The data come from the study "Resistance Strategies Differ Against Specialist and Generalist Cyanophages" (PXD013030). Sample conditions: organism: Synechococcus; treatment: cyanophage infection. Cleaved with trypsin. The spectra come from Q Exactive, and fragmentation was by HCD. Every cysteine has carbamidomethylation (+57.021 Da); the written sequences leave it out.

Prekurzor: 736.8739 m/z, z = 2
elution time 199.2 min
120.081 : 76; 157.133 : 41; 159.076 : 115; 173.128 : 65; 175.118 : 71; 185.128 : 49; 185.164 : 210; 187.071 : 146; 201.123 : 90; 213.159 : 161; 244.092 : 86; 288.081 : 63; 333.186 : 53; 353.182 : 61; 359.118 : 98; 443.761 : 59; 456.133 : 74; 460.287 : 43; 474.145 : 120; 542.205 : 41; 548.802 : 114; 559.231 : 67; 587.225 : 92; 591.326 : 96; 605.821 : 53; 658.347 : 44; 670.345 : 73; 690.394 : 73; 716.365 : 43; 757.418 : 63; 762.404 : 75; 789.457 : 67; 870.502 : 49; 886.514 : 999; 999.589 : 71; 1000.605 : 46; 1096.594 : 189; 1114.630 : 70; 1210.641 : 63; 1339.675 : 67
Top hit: DAGDDLPVVMLTAR
Probability: 0.99
PTMs: none | Calculated mass: 1471.7341 Da | Precursor mass error: -0.6 ppm | Share of listed intensity explained: 58% | Cleavages seen: 10 of 13 | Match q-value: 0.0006 | Observed mass: 1471.733 Da | Residues whose order the peaks leave open: D1-A2, L11-A13
Labelled peaks: a2 159.076 | y1 175.118 | b2 187.071 | b3 244.092 | internal GDD 288.081 | b4 359.118 | y8++ 443.761 | b5-H2O 456.133 | y4 460.287 | b5 474.145 | a6 559.231 | b6 587.225 | y5 591.326 | y6 690.394 | y7 789.457 | y8 886.514 | y9 999.589 | y10 1114.630